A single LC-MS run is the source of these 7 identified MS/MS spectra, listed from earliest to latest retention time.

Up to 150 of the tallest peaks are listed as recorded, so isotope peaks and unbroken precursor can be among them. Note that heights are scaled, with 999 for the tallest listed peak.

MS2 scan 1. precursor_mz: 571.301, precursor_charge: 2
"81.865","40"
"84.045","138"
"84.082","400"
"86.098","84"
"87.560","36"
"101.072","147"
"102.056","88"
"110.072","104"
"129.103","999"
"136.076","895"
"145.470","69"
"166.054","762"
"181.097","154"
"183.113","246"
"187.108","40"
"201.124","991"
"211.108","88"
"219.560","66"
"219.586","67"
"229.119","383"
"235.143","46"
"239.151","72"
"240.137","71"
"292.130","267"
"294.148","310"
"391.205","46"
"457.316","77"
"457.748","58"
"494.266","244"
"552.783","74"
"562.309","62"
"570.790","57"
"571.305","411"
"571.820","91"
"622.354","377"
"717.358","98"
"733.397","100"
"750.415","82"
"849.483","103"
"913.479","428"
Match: EVYQKSLKM[+15.9949] (99%)
PTMs: oxidation on M9 | Elemental formula: C50H84N12O16S | Source protein: BRCA1-A complex subunit RAP80 (UIMC1, Q96RL1) | Protein's organism: Homo sapiens
Annotation:
| m/z | ion |
|---|---|
| 166.054 | y1 |
| 294.148 | y2 |
| 494.266 | y4 |
| 622.354 | y5 |
| 750.415 | y6 |
| 913.479 | y7 |
| 229.119 | b2 |
| 733.397 | y6-17 |
| 849.483 | y7-64 |
| 211.108 | b2-18 |
| 717.358 | b6-18 |
| 102.056 | a1 |
| 201.124 | a2 |
| 292.130 | int. YQ |
| 457.316 | int. KSLK |
| 84.045 | Imm-E-18 |
| 84.082 | Imm-K-17 |
| 86.098 | Imm-L/I |
| 101.072 | Imm-Q |
| 136.076 | Imm-Y |

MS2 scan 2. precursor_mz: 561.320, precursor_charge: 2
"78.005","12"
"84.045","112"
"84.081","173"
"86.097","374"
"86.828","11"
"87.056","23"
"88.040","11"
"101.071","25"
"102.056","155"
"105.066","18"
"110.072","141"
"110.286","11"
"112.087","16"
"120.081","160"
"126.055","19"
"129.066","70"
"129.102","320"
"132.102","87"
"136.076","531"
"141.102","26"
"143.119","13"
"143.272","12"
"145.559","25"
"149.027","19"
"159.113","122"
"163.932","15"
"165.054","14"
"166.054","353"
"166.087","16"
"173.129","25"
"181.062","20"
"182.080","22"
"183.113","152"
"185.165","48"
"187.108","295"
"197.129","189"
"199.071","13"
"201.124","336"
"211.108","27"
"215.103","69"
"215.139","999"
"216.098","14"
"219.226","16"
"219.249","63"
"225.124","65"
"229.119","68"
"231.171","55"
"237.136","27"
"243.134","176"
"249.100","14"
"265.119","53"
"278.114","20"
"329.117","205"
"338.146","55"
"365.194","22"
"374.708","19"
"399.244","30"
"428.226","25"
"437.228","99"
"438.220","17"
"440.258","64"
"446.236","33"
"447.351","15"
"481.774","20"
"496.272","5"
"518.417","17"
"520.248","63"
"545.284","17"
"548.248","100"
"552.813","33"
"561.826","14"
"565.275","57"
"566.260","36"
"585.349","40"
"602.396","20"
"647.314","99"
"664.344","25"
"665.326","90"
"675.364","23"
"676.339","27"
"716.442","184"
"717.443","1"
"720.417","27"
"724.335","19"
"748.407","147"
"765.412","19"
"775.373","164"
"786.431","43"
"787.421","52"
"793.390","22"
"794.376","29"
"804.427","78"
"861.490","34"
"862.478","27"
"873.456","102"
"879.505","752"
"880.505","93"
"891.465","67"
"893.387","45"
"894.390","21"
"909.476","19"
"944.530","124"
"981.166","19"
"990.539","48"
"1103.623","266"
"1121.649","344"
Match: EIYNRKSVL (99%)
PTMs: none | Elemental formula: C50H84N14O15 | Source protein: Serine-protein kinase ATM (ATM, Q13315) | Protein's organism: Homo sapiens
Annotation:
| m/z | ion |
|---|---|
| 132.102 | y1 |
| 231.171 | y2 |
| 602.396 | y5 |
| 716.442 | y6 |
| 879.505 | y7 |
| 440.258 | y7(2+) |
| 243.134 | b2 |
| 520.248 | b4 |
| 676.339 | b5 |
| 804.427 | b6 |
| 891.465 | b7 |
| 446.236 | b7(2+) |
| 990.539 | b8 |
| 861.490 | y7-18 |
| 862.478 | y7-17 |
| 225.124 | b2-18 |
| 786.431 | b6-18 |
| 787.421 | b6-17 |
| 873.456 | b7-18 |
| 437.228 | b7-18(2+) |
| 102.056 | a1 |
| 215.139 | a2 |
| 552.813 | prec-17(2+) |
| 159.113 | int. SV-28 |
| 187.108 | int. SV |
| 278.114 | int. YN |
| 399.244 | int. NRK |
| 84.045 | Imm-E-18 |
| 84.081 | Imm-K-17 |
| 86.097 | Imm-L/I |
| 87.056 | Imm-N |
| 112.087 | Imm-R-17 |
| 136.076 | Imm-Y |
| 717.443 | y6+i |
| 880.505 | y7+i |

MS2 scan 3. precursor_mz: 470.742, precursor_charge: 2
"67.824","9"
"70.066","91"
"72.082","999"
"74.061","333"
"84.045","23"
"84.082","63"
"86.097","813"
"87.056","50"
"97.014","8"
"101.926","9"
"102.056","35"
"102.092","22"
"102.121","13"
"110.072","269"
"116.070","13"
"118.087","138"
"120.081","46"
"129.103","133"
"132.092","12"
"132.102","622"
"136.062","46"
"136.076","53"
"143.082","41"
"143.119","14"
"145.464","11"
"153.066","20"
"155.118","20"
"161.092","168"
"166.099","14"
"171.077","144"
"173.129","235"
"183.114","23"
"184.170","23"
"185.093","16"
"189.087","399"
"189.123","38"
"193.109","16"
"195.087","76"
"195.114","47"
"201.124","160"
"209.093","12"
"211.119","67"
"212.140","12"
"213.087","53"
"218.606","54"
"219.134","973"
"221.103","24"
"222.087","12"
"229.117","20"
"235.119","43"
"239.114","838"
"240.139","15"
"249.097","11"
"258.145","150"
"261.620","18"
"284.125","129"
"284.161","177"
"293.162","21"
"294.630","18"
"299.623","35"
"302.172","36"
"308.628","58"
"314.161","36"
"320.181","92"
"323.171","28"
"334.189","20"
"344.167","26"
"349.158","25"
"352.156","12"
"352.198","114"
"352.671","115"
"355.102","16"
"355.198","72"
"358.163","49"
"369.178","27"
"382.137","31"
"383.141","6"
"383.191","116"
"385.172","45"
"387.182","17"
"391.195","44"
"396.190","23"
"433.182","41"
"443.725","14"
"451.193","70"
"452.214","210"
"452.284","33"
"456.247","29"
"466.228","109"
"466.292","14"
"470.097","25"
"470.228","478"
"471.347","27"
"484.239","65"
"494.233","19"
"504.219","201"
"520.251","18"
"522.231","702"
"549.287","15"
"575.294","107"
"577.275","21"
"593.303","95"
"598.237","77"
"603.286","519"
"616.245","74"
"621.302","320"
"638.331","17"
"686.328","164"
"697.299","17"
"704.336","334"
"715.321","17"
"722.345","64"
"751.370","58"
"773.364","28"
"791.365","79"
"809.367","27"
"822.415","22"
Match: HTPDAVTSL (99%)
PTMs: none | Elemental formula: C40H65N11O15 | Source protein: BBSome complex member BBS1 (BBS1, Q8NFJ9) | Protein's organism: Homo sapiens
Annotation:
| m/z | ion |
|---|---|
| 132.102 | y1 |
| 219.134 | y2 |
| 320.181 | y3 |
| 239.114 | b2 |
| 451.193 | b4 |
| 522.231 | b5 |
| 261.620 | b5(2+) |
| 621.302 | b6 |
| 722.345 | b7 |
| 201.124 | y2-18 |
| 302.172 | y3-18 |
| 221.103 | b2-18 |
| 433.182 | b4-18 |
| 504.219 | b5-18 |
| 603.286 | b6-18 |
| 704.336 | b7-18 |
| 352.671 | b7-18(2+) |
| 791.365 | b8-18 |
| 396.190 | b8-18(2+) |
| 211.119 | a2 |
| 494.233 | a5 |
| 593.303 | a6 |
| 161.092 | int. TS-28 |
| 171.077 | int. TS-18 |
| 185.093 | int. PD-28 |
| 189.087 | int. TS |
| 213.087 | int. PD |
| 284.125 | int. PDA |
| 383.191 | int. PDAV |
| 385.172 | int. TPDA |
| 484.239 | int. PDAVT |
| 70.066 | Imm-P |
| 72.082 | Imm-V |
| 74.061 | Imm-T |
| 86.097 | Imm-L/I |
| 110.072 | Imm-H |

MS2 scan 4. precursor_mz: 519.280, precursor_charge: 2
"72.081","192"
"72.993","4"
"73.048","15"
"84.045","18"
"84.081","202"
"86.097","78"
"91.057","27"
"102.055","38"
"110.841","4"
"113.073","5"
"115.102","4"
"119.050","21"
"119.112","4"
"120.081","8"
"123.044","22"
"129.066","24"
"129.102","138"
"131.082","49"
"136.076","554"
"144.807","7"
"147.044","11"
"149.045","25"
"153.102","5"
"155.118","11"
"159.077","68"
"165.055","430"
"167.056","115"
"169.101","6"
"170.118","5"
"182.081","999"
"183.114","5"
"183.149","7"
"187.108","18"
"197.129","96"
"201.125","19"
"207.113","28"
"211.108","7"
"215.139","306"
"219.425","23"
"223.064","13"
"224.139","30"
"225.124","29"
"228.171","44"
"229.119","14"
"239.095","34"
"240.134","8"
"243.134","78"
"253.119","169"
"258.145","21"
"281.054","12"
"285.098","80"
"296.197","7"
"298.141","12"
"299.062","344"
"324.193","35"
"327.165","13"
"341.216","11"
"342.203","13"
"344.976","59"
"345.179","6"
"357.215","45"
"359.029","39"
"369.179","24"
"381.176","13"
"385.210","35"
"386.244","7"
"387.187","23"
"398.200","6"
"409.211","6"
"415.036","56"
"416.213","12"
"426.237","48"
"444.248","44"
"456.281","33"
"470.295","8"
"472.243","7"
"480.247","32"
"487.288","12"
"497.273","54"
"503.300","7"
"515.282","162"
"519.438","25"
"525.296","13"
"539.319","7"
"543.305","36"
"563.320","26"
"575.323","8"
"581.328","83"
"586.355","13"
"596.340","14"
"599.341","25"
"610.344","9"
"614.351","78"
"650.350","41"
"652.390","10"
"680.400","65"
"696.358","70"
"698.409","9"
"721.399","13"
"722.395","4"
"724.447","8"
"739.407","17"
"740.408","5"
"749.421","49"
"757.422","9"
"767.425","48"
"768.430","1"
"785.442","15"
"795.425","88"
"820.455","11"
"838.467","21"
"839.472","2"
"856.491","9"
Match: EIVKEVSAY (99%)
PTMs: none | Elemental formula: C47H76N10O16 | Source protein: Elongation factor 1-alpha 2 (EEF1A2, Q05639) | Protein's organism: Homo sapiens
Annotation:
| m/z | ion |
|---|---|
| 182.081 | y1 |
| 253.119 | y2 |
| 696.358 | y6 |
| 795.425 | y7 |
| 243.134 | b2 |
| 342.203 | b3 |
| 470.295 | b4 |
| 599.341 | b5 |
| 698.409 | b6 |
| 785.442 | b7 |
| 225.124 | b2-18 |
| 324.193 | b3-18 |
| 581.328 | b5-18 |
| 680.400 | b6-18 |
| 767.425 | b7-18 |
| 838.467 | b8-18 |
| 102.055 | a1 |
| 215.139 | a2 |
| 131.082 | int. SA-28 |
| 159.077 | int. SA |
| 187.108 | int. VS |
| 201.125 | int. EV-28 |
| 211.108 | int. EV-18 |
| 228.171 | int. VK |
| 229.119 | int. EV |
| 240.134 | int. KE-18 |
| 258.145 | int. KE |
| 357.215 | int. VKE |
| 387.187 | int. EVSA |
| 444.248 | int. KEVS |
| 456.281 | int. VKEV |
| 72.081 | Imm-V |
| 84.045 | Imm-E-18 |
| 84.081 | Imm-K-17 |
| 86.097 | Imm-L/I |
| 136.076 | Imm-Y |
| 768.430 | b7-18+i |
| 839.472 | b8-18+i |

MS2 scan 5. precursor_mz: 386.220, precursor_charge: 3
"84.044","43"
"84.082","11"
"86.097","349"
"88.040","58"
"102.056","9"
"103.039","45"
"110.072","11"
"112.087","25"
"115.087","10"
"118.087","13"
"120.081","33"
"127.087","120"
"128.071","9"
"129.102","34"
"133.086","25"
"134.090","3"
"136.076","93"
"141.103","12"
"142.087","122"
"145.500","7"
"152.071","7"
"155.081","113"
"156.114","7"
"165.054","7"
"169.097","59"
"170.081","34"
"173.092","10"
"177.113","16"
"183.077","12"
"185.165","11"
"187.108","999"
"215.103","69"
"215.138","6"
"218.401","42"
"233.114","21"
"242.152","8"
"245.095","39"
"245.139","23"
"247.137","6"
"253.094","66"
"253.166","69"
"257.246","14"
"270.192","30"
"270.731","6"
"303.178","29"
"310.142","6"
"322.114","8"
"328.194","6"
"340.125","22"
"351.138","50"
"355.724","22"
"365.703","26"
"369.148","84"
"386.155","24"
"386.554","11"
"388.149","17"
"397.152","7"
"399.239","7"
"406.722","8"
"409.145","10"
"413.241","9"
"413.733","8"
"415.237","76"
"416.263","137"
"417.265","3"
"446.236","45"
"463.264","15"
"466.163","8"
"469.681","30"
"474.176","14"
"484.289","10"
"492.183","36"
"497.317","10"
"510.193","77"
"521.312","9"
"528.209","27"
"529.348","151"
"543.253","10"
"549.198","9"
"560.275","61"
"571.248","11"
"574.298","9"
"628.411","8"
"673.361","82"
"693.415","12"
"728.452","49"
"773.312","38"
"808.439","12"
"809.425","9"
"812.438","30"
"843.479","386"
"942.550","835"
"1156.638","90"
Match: DVIRINGRDV (99%)
PTMs: none | Elemental formula: C48H85N17O16 | Source protein: Semaphorin-6A (SEMA6A, Q9H2E6) | Protein's organism: Homo sapiens
Annotation:
| m/z | ion |
|---|---|
| 118.087 | y1 |
| 233.114 | y2 |
| 446.236 | y4 |
| 560.275 | y5 |
| 673.361 | y6 |
| 415.237 | y7(2+) |
| 942.550 | y8 |
| 521.312 | y9(2+) |
| 215.103 | b2 |
| 484.289 | b4 |
| 543.253 | y5-17 |
| 812.438 | y7-17 |
| 406.722 | y7-17(2+) |
| 463.264 | y8-17(2+) |
| 88.040 | a1 |
| 187.108 | a2 |
| 1156.638 | prec |
| 270.192 | int. IR |
| 497.317 | int. IRIN |
| 86.097 | Imm-L/I |
| 112.087 | Imm-R-17 |

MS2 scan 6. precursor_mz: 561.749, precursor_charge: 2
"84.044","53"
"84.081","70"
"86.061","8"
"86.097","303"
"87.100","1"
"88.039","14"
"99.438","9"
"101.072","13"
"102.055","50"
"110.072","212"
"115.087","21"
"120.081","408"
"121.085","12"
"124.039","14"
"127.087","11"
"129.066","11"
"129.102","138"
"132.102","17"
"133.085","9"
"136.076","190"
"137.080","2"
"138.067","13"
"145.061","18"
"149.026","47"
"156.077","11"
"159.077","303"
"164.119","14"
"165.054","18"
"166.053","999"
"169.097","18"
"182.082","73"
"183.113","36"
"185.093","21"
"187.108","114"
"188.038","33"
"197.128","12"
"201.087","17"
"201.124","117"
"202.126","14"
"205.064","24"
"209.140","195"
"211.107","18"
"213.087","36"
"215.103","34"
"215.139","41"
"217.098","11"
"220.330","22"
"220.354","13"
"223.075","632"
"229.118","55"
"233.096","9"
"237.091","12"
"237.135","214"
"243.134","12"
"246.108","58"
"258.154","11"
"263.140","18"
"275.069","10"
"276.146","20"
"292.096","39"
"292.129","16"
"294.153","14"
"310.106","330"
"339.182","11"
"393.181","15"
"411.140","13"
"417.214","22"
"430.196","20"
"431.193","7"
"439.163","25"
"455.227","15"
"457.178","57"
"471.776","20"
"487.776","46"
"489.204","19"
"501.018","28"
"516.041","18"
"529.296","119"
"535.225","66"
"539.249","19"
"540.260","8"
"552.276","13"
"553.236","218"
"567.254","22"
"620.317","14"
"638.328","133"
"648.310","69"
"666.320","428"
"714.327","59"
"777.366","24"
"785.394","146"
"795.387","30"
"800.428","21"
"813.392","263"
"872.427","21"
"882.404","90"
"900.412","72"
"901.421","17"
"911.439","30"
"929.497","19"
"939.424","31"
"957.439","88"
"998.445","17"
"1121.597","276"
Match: HVGSGDLFSGM[+15.9949] (99%)
PTMs: oxidation on M11 | Elemental formula: C47H71N13O17S | Source protein: CDC42 small effector protein 2 (CDC42SE2, Q9NRR3) | Protein's organism: Homo sapiens
Annotation:
| m/z | ion |
|---|---|
| 166.053 | y1 |
| 223.075 | y2 |
| 310.106 | y3 |
| 457.178 | y4 |
| 237.135 | b2 |
| 294.153 | b3 |
| 553.236 | b6 |
| 666.320 | b7 |
| 813.392 | b8 |
| 900.412 | b9 |
| 957.439 | b10 |
| 102.055 | y1-64 |
| 159.077 | y2-64 |
| 205.064 | y2-18 |
| 246.108 | y3-64 |
| 292.096 | y3-18 |
| 439.163 | y4-18 |
| 276.146 | b3-18 |
| 535.225 | b6-18 |
| 648.310 | b7-18 |
| 795.387 | b8-18 |
| 882.404 | b9-18 |
| 939.424 | b10-18 |
| 209.140 | a2 |
| 638.328 | a7 |
| 785.394 | a8 |
| 872.427 | a9 |
| 145.061 | int. GS |
| 201.124 | int. DL-28 |
| 229.118 | int. DL |
| 292.129 | int. FSG |
| 86.097 | Imm-L/I |
| 88.039 | Imm-D |
| 110.072 | Imm-H |
| 120.081 | Imm-F |
| 87.100 | Imm-L/I+i |
| 121.085 | Imm-F+i |
| 202.126 | int. DL-28+i |
| 901.421 | b9+i |

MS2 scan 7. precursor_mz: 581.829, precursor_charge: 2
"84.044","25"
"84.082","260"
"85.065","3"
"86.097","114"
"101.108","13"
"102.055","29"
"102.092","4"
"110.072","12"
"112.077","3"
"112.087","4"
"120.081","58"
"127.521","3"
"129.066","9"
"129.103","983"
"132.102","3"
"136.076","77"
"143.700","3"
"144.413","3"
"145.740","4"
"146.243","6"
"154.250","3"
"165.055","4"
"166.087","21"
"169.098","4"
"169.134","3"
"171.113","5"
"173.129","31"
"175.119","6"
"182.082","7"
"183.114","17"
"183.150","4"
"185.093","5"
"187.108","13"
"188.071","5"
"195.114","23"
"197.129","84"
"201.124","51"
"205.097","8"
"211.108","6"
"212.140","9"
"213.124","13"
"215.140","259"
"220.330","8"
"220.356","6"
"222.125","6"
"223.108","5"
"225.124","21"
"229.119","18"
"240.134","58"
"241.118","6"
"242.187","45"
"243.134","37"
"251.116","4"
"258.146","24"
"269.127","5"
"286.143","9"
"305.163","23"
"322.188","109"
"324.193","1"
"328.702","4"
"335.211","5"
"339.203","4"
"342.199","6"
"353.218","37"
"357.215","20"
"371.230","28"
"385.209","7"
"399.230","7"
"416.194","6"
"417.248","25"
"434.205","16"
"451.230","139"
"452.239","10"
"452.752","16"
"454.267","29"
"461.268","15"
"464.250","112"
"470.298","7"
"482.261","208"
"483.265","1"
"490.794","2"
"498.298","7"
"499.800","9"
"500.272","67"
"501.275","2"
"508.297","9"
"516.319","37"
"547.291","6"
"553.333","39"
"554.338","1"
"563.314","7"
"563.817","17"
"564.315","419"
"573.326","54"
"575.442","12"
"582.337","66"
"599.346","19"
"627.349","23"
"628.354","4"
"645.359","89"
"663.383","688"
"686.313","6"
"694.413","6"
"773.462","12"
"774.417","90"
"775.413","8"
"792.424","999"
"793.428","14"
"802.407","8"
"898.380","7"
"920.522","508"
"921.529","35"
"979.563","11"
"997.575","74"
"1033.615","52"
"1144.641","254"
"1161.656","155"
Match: ELKEVIERF (99%)
PTMs: none | Elemental formula: C53H87N13O16 | Source protein: Histone-lysine N-methyltransferase KMT5B (KMT5B, Q4FZB7) | Protein's organism: Homo sapiens
Annotation:
| m/z | ion |
|---|---|
| 166.087 | y1 |
| 322.188 | y2 |
| 451.230 | y3 |
| 564.315 | y4 |
| 663.383 | y5 |
| 792.424 | y6 |
| 920.522 | y7 |
| 1033.615 | y8 |
| 243.134 | b2 |
| 371.230 | b3 |
| 500.272 | b4 |
| 599.346 | b5 |
| 997.575 | b8 |
| 305.163 | y2-17 |
| 434.205 | y3-17 |
| 547.291 | y4-17 |
| 774.417 | y6-18 |
| 508.297 | y8-18(2+) |
| 225.124 | b2-18 |
| 353.218 | b3-18 |
| 482.261 | b4-18 |
| 694.413 | b6-18 |
| 979.563 | b8-18 |
| 102.055 | a1 |
| 215.140 | a2 |
| 201.124 | int. EV-28 |
| 211.108 | int. EV-18 |
| 229.119 | int. EV |
| 240.134 | int. KE-18 |
| 242.187 | int. LK |
| 258.146 | int. KE |
| 339.203 | int. KEV-18 |
| 357.215 | int. KEV |
| 470.298 | int. LKEV |
| 84.044 | Imm-E-18 |
| 84.082 | Imm-K-17 |
| 86.097 | Imm-L/I |
| 101.108 | Imm-K |
| 112.087 | Imm-R-17 |
| 120.081 | Imm-F |
| 483.265 | b4-18+i |
| 501.275 | b4+i |
| 775.413 | y6-18+i |
| 793.428 | y6+i |
| 921.529 | y7+i |

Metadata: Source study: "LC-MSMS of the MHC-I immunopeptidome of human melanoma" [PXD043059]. Sample species: Homo sapiens. The sample: extract: MHC class I immunoprecipitated peptides. Note that the peptides were measured with no protease digestion. MS used: orbitrap.